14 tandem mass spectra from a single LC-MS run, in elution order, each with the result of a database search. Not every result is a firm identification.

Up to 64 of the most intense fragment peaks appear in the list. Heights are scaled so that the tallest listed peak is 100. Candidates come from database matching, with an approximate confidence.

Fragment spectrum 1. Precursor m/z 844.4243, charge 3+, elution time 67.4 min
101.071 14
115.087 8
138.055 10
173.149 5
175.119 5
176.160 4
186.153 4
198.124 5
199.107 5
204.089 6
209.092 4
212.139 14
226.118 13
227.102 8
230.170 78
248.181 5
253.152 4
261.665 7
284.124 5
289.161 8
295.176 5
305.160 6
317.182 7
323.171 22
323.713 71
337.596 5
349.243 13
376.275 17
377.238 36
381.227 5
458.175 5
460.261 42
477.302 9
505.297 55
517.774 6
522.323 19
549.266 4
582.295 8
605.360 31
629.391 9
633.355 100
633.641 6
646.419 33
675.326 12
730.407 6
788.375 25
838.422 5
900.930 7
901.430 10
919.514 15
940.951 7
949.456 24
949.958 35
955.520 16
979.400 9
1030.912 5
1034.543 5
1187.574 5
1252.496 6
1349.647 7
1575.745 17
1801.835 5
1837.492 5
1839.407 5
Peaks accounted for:
- y1 +K[+229.1629], 376.275
- y4 +GGR, 646.419
- y4 2+, 323.713
- y5 2+ +D, 381.227
- y7 +AS, 919.514
- y7 2+, 460.261
- y8 +D, 1034.543
- y8 2+, 517.774
- y9 2+ +E, 582.295
- y11 +GE, 1349.647
- y11 2+, 675.326
- y13 +PE, 1575.745
- y13 2+, 788.375
- y15 2+ +PQ, 900.930
- y16 2+ +P, 949.456
- b1 +[+229.1629]-F, 377.238
- b2 +Q, 505.297
- b3 +Q, 633.355
- b4 +P, 730.407
- b6 +PQ, 955.520
- y4-NH3, 629.391
- y16-NH3 2+, 940.951
- a1, 349.243
- a2, 477.302
- a3, 605.360
- int(QP-CO), 198.124
- int(PE-CO), 199.107
- int(PE-H2O), 209.092
- int(QP), 226.118
- int(PE), 227.102
- int(PEG), 284.124
- int(QPP), 323.171
- int(PPQPE), 549.266
- imm. Q, 101.071
- intact tag, 230.170
- y15 2+ M+1, 901.430
- y16 2+ M+1, 949.958
Candidate peptides: {"[+229.1629]-FQQPPQPEGEEDASDGGRK[+229.1629] selected as M+1": "very strong"}
Chemical formula: C102[13C]8H170N28[15N]2O38 | Matched intensity: 81% | Taxon: Mus musculus

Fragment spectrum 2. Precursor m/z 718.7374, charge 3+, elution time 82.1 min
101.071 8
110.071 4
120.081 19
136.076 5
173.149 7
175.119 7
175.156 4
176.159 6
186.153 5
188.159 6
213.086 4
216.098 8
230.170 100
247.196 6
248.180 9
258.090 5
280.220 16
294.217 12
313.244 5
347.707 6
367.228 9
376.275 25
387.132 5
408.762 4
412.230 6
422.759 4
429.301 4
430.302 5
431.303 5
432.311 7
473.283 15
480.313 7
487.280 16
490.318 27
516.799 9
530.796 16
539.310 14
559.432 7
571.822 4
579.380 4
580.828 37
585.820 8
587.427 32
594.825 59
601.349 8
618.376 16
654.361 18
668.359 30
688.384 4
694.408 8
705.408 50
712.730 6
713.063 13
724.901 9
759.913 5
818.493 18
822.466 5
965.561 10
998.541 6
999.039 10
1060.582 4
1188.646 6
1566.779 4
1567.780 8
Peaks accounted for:
- y1 +K[+229.1629], 376.275
- y2 +N, 490.318
- y3 +Q, 618.376
- y4 +S, 705.408
- y5 +L, 818.493
- y6 +F, 965.561
- y11, 1566.779
- b1 +[+229.1629]-K[+229.1629], 587.427
- b1 2+, 294.217
- b3 2+ +PC[+57.0215], 422.759
- b4 2+ +E, 487.280
- b5 +S, 1060.582
- b5 2+, 530.796
- b6 +Q, 1188.646
- b6 2+, 594.825
- b7 2+ +F, 668.359
- b8 2+ +L, 724.901
- y3-NH3, 601.349
- y4-NH3, 688.384
- b6-H2O 2+, 585.820
- a1, 559.432
- p-NH3 3+, 712.730
- int(SQ), 216.098
- int(PC[+57.0215]), 258.090
- int(PC[+57.0215]E), 387.132
- imm. Q, 101.071
- imm. F, 120.081
- intact tag, 230.170
- p-NH3 3+ M+1, 713.063
- y11 M+1, 1567.780
Candidate peptides: {"[+229.1629]-K[+229.1629]PC[+57.0215]ESQFLSQNK[+229.1629] selected as M+1": "very strong"}
Chemical formula: C86[13C]12H160N21[15N]3O27S | Matched intensity: 67% | Taxon: Mus musculus

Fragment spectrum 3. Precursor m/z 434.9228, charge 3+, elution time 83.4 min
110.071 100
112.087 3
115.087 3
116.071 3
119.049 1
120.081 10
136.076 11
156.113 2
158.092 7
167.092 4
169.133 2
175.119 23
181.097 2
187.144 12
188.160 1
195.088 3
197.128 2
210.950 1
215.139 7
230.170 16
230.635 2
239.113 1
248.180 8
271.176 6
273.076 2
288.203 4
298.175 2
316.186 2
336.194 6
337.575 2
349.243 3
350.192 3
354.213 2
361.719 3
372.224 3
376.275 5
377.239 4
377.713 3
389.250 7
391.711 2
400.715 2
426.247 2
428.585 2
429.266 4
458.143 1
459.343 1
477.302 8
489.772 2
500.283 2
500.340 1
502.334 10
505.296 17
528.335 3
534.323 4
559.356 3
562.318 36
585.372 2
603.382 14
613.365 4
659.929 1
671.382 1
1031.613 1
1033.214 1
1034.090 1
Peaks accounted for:
- y1 +R, 175.119
- y2 +L, 288.203
- y3 +T, 389.250
- y4 +L, 502.334
- y5 +T, 603.382
- b1 +[+229.1629]-F, 377.239
- b3 +GA, 505.296
- b4 +G, 562.318
- b5 2+ +H, 350.192
- b6 2+ +T, 400.715
- y1-NH3, 158.092
- y2-NH3, 271.176
- y3-NH3, 372.224
- y5-H2O, 585.372
- y6-H2O 2+, 361.719
- b6-H2O 2+, 391.711
- a1, 349.243
- a3, 477.302
- a4, 534.323
- p-H2O 3+, 428.585
- int(GH-CO), 167.092
- int(TL-CO), 187.144
- int(GH), 195.088
- int(TL-H2O), 197.128
- int(TL), 215.139
- int(HT), 239.113
- int(TLT-H2O), 298.175
- int(TLT), 316.186
- imm. H, 110.071
- imm. R-NH3, 112.087
- imm. F, 120.081
- intact tag, 230.170
Candidate peptides: {"[+229.1629]-FGAGHTLTLR selected as M+1": "very strong"}
Chemical formula: C56[13C]4H97N16[15N]O15 | Matched intensity: 79% | Taxon: Mus musculus

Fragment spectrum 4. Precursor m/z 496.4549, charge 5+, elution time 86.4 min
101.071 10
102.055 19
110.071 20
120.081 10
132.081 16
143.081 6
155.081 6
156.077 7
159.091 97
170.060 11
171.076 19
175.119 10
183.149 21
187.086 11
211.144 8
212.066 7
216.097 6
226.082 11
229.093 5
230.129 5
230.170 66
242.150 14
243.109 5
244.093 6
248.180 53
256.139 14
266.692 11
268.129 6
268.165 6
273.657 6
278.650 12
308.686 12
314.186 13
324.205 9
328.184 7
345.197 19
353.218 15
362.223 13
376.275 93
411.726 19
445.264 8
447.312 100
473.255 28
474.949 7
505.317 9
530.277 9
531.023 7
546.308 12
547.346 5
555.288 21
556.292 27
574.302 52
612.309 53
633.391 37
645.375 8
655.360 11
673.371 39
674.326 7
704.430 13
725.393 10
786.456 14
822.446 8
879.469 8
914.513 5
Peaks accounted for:
- y1 +K[+229.1629], 376.275
- y2 +A, 447.312
- y3 +W, 633.391
- y4 +A, 704.430
- y10 2+, 674.326
- b1 +[+229.1629]-D, 345.197
- b2 +Q, 473.255
- b3 +T, 574.302
- b4 +V, 673.371
- b5 +I, 786.456
- b6 +Q, 914.513
- y3-NH3 2+, 308.686
- b3-H2O, 556.292
- b4-H2O, 655.360
- a2, 445.264
- a3, 546.308
- a4, 645.375
- int(NT), 216.097
- int(NE-H2O), 226.082
- int(NN), 229.093
- int(IQ), 242.150
- int(QN), 243.109
- int(NE), 244.093
- imm. Q, 101.071
- imm. E, 102.055
- imm. W, 159.091
- intact tag, 230.170
Candidate peptides: {"[+229.1629]-DQTVIQNTDGNNNEAWAK[+229.1629] selected as M+2": "strong"}
Chemical formula: C99[13C]8H168N28[15N]2O37 | Matched intensity: 60% | Taxon: Bos taurus

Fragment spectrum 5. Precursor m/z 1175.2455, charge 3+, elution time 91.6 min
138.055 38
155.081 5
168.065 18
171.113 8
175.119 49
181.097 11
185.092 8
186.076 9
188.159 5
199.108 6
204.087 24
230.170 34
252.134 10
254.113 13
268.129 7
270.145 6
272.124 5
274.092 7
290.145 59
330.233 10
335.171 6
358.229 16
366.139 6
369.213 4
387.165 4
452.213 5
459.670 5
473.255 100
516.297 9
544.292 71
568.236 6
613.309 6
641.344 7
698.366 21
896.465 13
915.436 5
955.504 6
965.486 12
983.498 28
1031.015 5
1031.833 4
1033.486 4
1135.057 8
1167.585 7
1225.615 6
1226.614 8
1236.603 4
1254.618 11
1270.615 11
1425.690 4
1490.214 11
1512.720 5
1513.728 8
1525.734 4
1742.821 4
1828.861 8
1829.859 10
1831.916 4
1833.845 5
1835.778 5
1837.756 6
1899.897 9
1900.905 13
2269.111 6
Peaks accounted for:
- y1 +R, 175.119
- y2 +D, 290.145
- y4 +YD, 568.236
- y7 +WNK[+229.1629], 1225.615
- y7 2+, 613.309
- y9 +AE, 1425.690
- y10 +S, 1512.720
- y12 +TQ[+0.9840], 1742.821
- y13 +S, 1829.859
- y13 2+, 915.436
- y14 +A, 1900.905
- y18, 2269.111
- y18 2+, 1135.057
- y21 2+ +PSS, 1270.615
- y26 2+, 1490.214
- y27 2+ +A, 1525.734
- b1 +[+229.1629]-Q, 358.229
- b2 +D, 473.255
- b3 +A, 544.292
- b4 +P, 641.344
- b5 +G, 698.366
- b7 +PT, 896.465
- b8 +S, 983.498
- b10 +PS, 1167.585
- b11 +S, 1254.618
- y3-H2O, 387.165
- b8-H2O, 965.486
- b11-H2O, 1236.603
- a1, 330.233
- a3, 516.297
- a8, 955.504
- a11, 1226.614
- int(PG), 155.081
- int(AV), 171.113
- int(PT-H2O), 181.097
- int(SP), 185.092
- int(PT), 199.108
- int(PGP), 252.134
- int(SPS-H2O), 254.113
- int(PTA), 270.145
- int(SPS), 272.124
- int(PTAV), 369.213
- intact tag, 230.170
- y10 M+1, 1513.728
Candidate peptides: {"[+229.1629]-QDAPGPTSPSSPTAVASTQ[+0.9840]SAEWNK[+229.1629]YDDR selected as M+1": "moderate", "[+229.1629]-QDAPGPTSPSSPTAVASTQSAEWNK[+229.1629]YDDR selected as M+2": "very weak"}
A deamidated peptide is hard to tell from a heavier isotope of the unmodified one.
Taxon: Mus musculus

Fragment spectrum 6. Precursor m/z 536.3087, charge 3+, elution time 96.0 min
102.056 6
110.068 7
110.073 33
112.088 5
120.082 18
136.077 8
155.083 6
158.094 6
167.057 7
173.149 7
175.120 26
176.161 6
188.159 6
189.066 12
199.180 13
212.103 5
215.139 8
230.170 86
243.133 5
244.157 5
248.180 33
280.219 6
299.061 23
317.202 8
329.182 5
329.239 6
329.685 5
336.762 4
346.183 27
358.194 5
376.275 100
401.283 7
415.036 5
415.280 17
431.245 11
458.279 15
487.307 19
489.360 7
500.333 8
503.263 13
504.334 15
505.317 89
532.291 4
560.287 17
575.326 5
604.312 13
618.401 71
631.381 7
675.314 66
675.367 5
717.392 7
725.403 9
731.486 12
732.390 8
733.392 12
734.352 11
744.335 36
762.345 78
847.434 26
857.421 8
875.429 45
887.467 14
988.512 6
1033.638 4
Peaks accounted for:
- y1 +K[+229.1629], 376.275
- y2 +E, 505.317
- y3 +L, 618.401
- y4 +I, 731.486
- b1 +[+229.1629]-S, 317.202
- b2 +N, 431.245
- b3 +E, 560.287
- b4 +D, 675.314
- b5 +S, 762.345
- b6 +L, 875.429
- b7 +I, 988.512
- y2-H2O, 487.307
- y2-H2O 2+, 244.157
- b5-H2O, 744.335
- b6-H2O, 857.421
- a3, 532.291
- a5, 734.352
- a6, 847.434
- int(LE-CO), 215.139
- int(LE), 243.133
- imm. E, 102.056
- intact tag, 230.170
Candidate peptides: {"[+229.1629]-SNEDSLILEK[+229.1629] selected as M+1": "very strong"}
Chemical formula: C64[13C]8H122N14[15N]2O24 | Matched intensity: 62% | Taxon: Mus musculus

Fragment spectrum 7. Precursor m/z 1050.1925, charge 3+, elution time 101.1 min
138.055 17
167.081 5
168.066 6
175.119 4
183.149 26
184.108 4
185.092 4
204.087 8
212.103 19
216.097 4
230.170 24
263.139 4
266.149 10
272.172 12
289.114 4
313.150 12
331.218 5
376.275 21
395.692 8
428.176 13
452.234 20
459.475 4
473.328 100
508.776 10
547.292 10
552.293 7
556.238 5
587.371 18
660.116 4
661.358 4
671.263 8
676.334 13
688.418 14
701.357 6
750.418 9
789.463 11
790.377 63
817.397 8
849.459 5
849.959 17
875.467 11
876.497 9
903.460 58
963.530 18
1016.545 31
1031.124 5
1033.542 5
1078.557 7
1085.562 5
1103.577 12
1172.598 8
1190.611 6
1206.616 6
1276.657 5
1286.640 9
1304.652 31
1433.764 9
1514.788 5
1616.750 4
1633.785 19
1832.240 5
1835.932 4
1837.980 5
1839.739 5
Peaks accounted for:
- y1 +K[+229.1629], 376.275
- y2 +P, 473.328
- y3 +N, 587.371
- y4 +T, 688.418
- y5 +T, 789.463
- y6 +S, 876.497
- y7 +S, 963.530
- y8 +D, 1078.557
- y9 +Q, 1206.616
- y13, 1633.785
- y13 2+, 817.397
- b1 +[+229.1629]-T, 331.218
- b3 +SE, 547.292
- b4 +E, 676.334
- b5 +N, 790.377
- b6 +L, 903.460
- b7 +L, 1016.545
- b8 +S, 1103.577
- b9 +S, 1190.611
- b10 +N, 1304.652
- b12 +PI, 1514.788
- y13-NH3, 1616.750
- b8-H2O, 1085.562
- b9-H2O, 1172.598
- b10-H2O, 1286.640
- a6, 875.467
- a10, 1276.657
- int(NP-CO), 184.108
- int(NP), 212.103
- int(NT), 216.097
- int(SSN), 289.114
- int(PNT), 313.150
- int(PNTD), 428.176
- int(PNTDQ), 556.238
- int(PNTDQD), 671.263
- intact tag, 230.170
Candidate peptides: {"[+229.1629]-TSEENLLSSNPIPNTDQDSSTTNPK[+229.1629] selected as M+1": "very strong"}
Chemical formula: C125[13C]8H217N33[15N]2O52 | Matched intensity: 72% | Taxon: Mus musculus

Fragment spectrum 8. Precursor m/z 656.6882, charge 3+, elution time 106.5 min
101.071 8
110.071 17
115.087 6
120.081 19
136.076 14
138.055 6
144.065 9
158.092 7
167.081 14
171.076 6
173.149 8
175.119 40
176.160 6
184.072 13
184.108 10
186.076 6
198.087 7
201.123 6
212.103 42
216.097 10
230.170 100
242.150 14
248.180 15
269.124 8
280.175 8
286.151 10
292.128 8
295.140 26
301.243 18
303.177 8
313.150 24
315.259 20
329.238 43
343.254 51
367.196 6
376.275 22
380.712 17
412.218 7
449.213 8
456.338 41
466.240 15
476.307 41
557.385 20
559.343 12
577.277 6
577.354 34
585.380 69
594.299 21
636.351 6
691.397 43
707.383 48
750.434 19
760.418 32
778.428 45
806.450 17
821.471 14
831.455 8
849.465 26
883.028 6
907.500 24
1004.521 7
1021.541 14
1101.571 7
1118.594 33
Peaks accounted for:
- y1 +R, 175.119
- y2 +Q, 303.177
- y3 +Y, 466.240
- y4 +Q, 594.299
- y5 +L, 707.383
- y6 +V, 806.450
- y7 +T, 907.500
- y8 +N, 1021.541
- y9 +P, 1118.594
- b1 +[+229.1629]-V, 329.238
- b2 +F, 476.307
- b3 +T, 577.354
- b4 +N, 691.397
- b5 +S, 778.428
- b6 +A, 849.465
- y1-NH3, 158.092
- y2-NH3, 286.151
- y3-NH3, 449.213
- y4-NH3, 577.277
- y8-NH3, 1004.521
- y9-NH3, 1101.571
- b3-H2O, 559.343
- b5-H2O, 760.418
- b6-H2O, 831.455
- a1, 301.243
- a5, 750.434
- a6, 821.471
- int(PN-CO), 184.108
- int(TN-H2O), 198.087
- int(TV), 201.123
- int(PN), 212.103
- int(TN), 216.097
- int(LQ), 242.150
- int(QY), 292.128
- int(PNT-H2O), 295.140
- int(PNT), 313.150
- int(PNTV), 412.218
- imm. Q, 101.071
- imm. F, 120.081
- imm. Y, 136.076
- intact tag, 230.170
Candidate peptides: {"[+229.1629]-VFTNSAPNTVLQYQR selected as M+1": "very strong"}
Chemical formula: C85[13C]4H140N23[15N]O26 | Matched intensity: 70% | Taxon: Mus musculus

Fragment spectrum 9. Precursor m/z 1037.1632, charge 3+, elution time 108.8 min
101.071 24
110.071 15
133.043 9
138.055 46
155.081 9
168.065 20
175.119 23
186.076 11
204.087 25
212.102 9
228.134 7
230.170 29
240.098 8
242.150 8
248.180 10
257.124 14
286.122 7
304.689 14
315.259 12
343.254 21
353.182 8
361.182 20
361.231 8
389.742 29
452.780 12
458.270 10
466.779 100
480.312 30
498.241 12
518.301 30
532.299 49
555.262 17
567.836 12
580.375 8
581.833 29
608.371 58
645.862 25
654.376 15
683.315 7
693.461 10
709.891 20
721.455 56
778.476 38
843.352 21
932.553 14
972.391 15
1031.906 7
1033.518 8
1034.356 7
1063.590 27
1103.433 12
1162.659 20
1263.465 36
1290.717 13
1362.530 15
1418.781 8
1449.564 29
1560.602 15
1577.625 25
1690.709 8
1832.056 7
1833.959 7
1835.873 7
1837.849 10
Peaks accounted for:
- y1 +R, 175.119
- y3 +GE, 361.182
- y4 +H, 498.241
- y5 +G, 555.262
- y6 +Q, 683.315
- y7 +C[+57.0215], 843.352
- y8 +E, 972.391
- y9 +M, 1103.433
- y10 +C[+57.0215], 1263.465
- y11 +V, 1362.530
- y12 +S, 1449.564
- y13 +Q, 1577.625
- y14 +I, 1690.709
- b1 +[+229.1629]-I, 343.254
- b2 +H, 480.312
- b3 +Q, 608.371
- b3 2+, 304.689
- b4 +I, 721.455
- b4 2+, 361.231
- b5 +G, 778.476
- b5 2+, 389.742
- b7 +PG, 932.553
- b7 2+, 466.779
- b8 +M, 1063.590
- b8 2+, 532.299
- b9 +V, 1162.659
- b9 2+, 581.833
- b10 +Q, 1290.717
- b10 2+, 645.862
- b11 +Q, 1418.781
- b11 2+, 709.891
- y13-NH3, 1560.602
- b7-NH3 2+, 458.270
- a1, 315.259
- a3, 580.375
- a4, 693.461
- int(GP), 155.081
- int(GPG), 212.102
- int(VQ), 228.134
- int(QI), 242.150
- int(QQ), 257.124
- int(PGM), 286.122
- imm. Q, 101.071
- imm. H, 110.071
- imm. C(cam), 133.043
- intact tag, 230.170
Candidate peptides: {"[+229.1629]-IHQIGPGMVQQIQSVC[+57.0215]MEC[+57.0215]QGHGER selected as M+1": "very strong"}
Chemical formula: C125[13C]4H211N40[15N]O40S4 | Matched intensity: 80% | Taxon: Mus musculus

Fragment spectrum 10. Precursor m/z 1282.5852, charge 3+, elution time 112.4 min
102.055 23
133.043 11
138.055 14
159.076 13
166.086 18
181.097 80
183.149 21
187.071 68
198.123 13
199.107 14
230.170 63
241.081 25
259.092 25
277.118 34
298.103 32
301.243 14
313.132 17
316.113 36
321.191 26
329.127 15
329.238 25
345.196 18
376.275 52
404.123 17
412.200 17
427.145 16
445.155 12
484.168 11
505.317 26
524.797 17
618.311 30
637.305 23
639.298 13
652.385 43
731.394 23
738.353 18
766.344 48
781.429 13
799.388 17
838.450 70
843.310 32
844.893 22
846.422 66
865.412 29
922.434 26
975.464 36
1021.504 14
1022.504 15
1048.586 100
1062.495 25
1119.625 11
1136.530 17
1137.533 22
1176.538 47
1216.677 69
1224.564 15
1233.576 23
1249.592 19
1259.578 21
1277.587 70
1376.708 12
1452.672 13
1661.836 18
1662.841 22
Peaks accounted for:
- y1 +K[+229.1629], 376.275
- y2 +E, 505.317
- y3 +F, 652.385
- y4 +E, 781.429
- y5 +G, 838.450
- y7 +PI, 1048.586
- y7 2+, 524.797
- y8 +A, 1119.625
- y9 +P, 1216.677
- y10 +C[+57.0215], 1376.708
- y13 +PTS, 1661.836
- b1 +[+229.1629]-V, 329.238
- b3 +C[+57.0215]E, 618.311
- b4 +L, 731.394
- b5 +D, 846.422
- b6 +E, 975.464
- b7 +S, 1062.495
- b8 +N, 1176.538
- b9 +T, 1277.587
- b9-H2O, 1259.578
- a1, 301.243
- a9, 1249.592
- int(GE-CO), 159.076
- int(TP-H2O), 181.097
- int(GE), 187.071
- int(TP), 199.107
- int(EF), 277.118
- int(C[+57.0215]PA), 329.127
- int(C[+57.0215]QD), 404.123
- imm. E, 102.055
- imm. C(cam), 133.043
- intact tag, 230.170
- y13 M+1, 1662.841
Candidate peptides: {"[+229.1629]-VC[+57.0215]ELDESNTPM[+15.9949]C[+57.0215]VC[+57.0215]QDPTSC[+57.0215]PAPIGEFEK[+229.1629] selected as M+1": "moderate", "[+229.1629]-VC[+57.0215]ELDESNTP[+15.9949]MC[+57.0215]VC[+57.0215]QDPTSC[+57.0215]PAPIGEFEK[+229.1629] selected as M+1": "very weak"}
The fragments leave the site open.
Taxon: Mus musculus

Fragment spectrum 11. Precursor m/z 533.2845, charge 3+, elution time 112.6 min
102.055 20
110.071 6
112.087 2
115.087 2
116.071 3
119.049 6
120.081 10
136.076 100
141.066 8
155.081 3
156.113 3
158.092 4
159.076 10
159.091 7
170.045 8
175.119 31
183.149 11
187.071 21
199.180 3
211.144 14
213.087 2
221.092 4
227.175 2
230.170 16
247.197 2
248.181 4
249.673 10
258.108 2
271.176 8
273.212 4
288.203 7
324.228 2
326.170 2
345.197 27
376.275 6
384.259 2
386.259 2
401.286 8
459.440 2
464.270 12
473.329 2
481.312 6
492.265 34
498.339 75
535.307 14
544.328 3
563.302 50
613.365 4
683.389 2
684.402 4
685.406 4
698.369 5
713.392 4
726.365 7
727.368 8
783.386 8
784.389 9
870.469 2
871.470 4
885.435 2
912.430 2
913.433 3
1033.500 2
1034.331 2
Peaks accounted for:
- y1 +R, 175.119
- y2 +I, 288.203
- y3 +L, 401.286
- y4 +P, 498.339
- y4 2+, 249.673
- y5 +D, 613.365
- y6 +A, 684.402
- y8 +GE, 870.469
- b1 +[+229.1629]-D, 345.197
- b2 +F, 492.265
- b3 +A, 563.302
- b4 +Y, 726.365
- b5 +G, 783.386
- b6 +E, 912.430
- y1-NH3, 158.092
- y2-NH3, 271.176
- y3-NH3, 384.259
- y4-NH3, 481.312
- a2, 464.270
- a3, 535.307
- a4, 698.369
- int(GE-CO), 159.076
- int(PL-CO), 183.149
- int(GE), 187.071
- int(LI-CO), 199.180
- int(PL), 211.144
- int(DP), 213.087
- int(YG), 221.092
- int(LI), 227.175
- int(GEA), 258.108
- int(PLI), 324.228
- int(DPL), 326.170
- imm. E, 102.055
- imm. R-NH3, 112.087
- imm. F, 120.081
- imm. Y, 136.076
- intact tag, 230.170
- y6 M+1, 685.406
- b4 M+1, 727.368
- b5 M+1, 784.389
- y8 M+1, 871.470
- b6 M+1, 913.433
Candidate peptides: {"[+229.1629]-DFAYGEADPLIR selected as M+2": "very strong"}
Chemical formula: C70[13C]4H111N16[15N]O22 | Matched intensity: 87% | Taxon: Mus musculus

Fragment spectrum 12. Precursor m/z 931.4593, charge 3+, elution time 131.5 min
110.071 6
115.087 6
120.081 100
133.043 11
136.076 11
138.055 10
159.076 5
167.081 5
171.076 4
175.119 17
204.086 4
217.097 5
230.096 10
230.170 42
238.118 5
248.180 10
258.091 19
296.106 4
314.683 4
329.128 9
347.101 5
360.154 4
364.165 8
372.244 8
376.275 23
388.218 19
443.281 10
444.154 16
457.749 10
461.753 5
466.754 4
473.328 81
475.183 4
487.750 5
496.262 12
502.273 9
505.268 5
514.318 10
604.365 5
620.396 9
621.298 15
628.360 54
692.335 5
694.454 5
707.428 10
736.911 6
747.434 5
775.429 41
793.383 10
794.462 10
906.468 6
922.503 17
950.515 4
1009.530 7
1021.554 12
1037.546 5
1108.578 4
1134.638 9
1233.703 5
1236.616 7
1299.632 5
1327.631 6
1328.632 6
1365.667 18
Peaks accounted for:
- y1 +R, 175.119
- y5, 621.298
- y6 +A, 692.335
- y7 +T, 793.383
- y8 +I, 906.468
- b3 +[+229.1629]-FVQ, 604.365
- b7, 950.515
- b8 +A, 1021.554
- b9 +L, 1134.638
- b10 +V, 1233.703
- imm. F, 120.081
- imm. C(cam), 133.043
- imm. Y, 136.076
- intact tag, 230.170
Candidate peptides: {"[+229.1629]-FVQGSTTALVC[+57.0215]YN[+0.9840]SQITAPYADR": "weak", "[+229.1629]-FVQGSTTALVC[+57.0215]YNSQ[+0.9840]ITAPYADR": "very weak", "[+229.1629]-FVQGSTTALVC[+57.0215]YNSQITAPYADR selected as M+1": "very weak"}
A deamidated peptide is hard to tell from a heavier isotope of the unmodified one.
Taxon: Mus musculus

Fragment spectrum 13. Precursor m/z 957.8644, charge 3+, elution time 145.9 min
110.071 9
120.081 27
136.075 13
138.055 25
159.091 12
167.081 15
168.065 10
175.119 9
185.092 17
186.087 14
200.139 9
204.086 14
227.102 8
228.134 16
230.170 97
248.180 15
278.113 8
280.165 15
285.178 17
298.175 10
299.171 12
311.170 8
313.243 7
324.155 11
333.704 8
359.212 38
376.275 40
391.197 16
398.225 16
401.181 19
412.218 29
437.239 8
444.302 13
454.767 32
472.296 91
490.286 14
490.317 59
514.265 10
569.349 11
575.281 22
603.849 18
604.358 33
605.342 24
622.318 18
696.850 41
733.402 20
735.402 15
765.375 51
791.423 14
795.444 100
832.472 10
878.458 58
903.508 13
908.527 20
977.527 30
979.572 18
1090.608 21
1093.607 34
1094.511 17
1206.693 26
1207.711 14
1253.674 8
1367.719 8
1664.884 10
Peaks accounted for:
- y1 +K[+229.1629], 376.275
- y2 +N, 490.317
- y3 +D, 605.342
- y4 +C[+57.0215], 765.375
- y5 +L, 878.458
- y6 +V, 977.527
- y7 +L, 1090.608
- y8 +Y, 1253.674
- y9 +N, 1367.719
- y12 +PSL, 1664.884
- b1 +[+229.1629]-E, 359.212
- b2 +I, 472.296
- b3 +P, 569.349
- b5 +PE, 795.444
- b6 +L, 908.527
- b7 +A, 979.572
- b8 +N, 1093.607
- b9 +L, 1206.693
- a2, 444.302
- int(PS-H2O), 167.081
- int(PS), 185.092
- int(AN), 186.087
- int(NL-CO), 200.139
- int(PE), 227.102
- int(NL), 228.134
- int(NY), 278.113
- int(LPS-H2O), 280.165
- int(LPS), 298.175
- int(LAN), 299.171
- int(PPE), 324.155
- int(LNY), 391.197
- int(NLPS), 412.218
- int(IPPE), 437.239
- int(PSLNY), 575.281
- int(PPELAN), 622.318
- imm. Y, 136.075
- intact tag, 230.170
Candidate peptides: {"[+229.1629]-EIPPELANLPSLNYLVLC[+57.0215]DNK[+229.1629] selected as M+1": "very strong"}
Chemical formula: C124[13C]8H214N28[15N]2O38S | Matched intensity: 69% | Taxon: Mus musculus

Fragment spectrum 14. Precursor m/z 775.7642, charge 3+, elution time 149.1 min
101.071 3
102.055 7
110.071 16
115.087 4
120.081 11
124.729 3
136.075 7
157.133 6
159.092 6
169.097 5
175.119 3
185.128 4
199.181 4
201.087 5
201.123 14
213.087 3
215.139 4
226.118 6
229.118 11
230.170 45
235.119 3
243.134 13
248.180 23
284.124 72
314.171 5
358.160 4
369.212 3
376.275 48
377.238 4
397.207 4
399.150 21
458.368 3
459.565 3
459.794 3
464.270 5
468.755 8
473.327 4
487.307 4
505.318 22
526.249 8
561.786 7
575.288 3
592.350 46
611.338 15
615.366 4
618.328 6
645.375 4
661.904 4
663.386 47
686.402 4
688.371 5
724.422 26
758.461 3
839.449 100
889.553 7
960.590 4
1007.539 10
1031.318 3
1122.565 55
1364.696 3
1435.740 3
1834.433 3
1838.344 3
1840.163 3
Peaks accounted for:
- y1 +K[+229.1629], 376.275
- y2 +E, 505.318
- y3 +S, 592.350
- y4 +A, 663.386
- y6 +II, 889.553
- y7 +A, 960.590
- b1 +[+229.1629]-F, 377.238
- b2 +S, 464.270
- b3 +F, 611.338
- b4 +I, 724.422
- b5 +D, 839.449
- b7 +PA, 1007.539
- b8 +D, 1122.565
- b10 +IE, 1364.696
- b11 +A, 1435.740
- y2-H2O, 487.307
- y4-H2O, 645.375
- y5-H2O, 758.461
- int(AI-CO), 157.133
- int(PA), 169.097
- int(AI), 185.128
- int(EA), 201.087
- int(ID-CO), 201.123
- int(DP), 213.087
- int(IE-CO), 215.139
- int(ID), 229.118
- int(IE), 243.134
- int(DPA), 284.124
- int(IEA), 314.171
- int(DIE), 358.160
- int(IDPA), 397.207
- int(DPAD), 399.150
- int(PADIE), 526.249
- imm. E, 102.055
- imm. F, 120.081
- intact tag, 230.170
Candidate peptides: {"[+229.1629]-FSFIDPADIEAIIASEK[+229.1629] selected as M+1": "very strong"}
Chemical formula: C102[13C]8H172N20[15N]2O32 | Matched intensity: 81% | Taxon: Mus musculus

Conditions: Species of origin: Mus musculus. Sample conditions: material: primary lung fibroblasts; tmt channels: control, hypoosmotic, hyperosmotic, low temperature, high temperature (duplicates) mixed in one run. Enzyme: trypsin. Peptides were fragmented with HCD and the spectra were recorded on Q Exactive.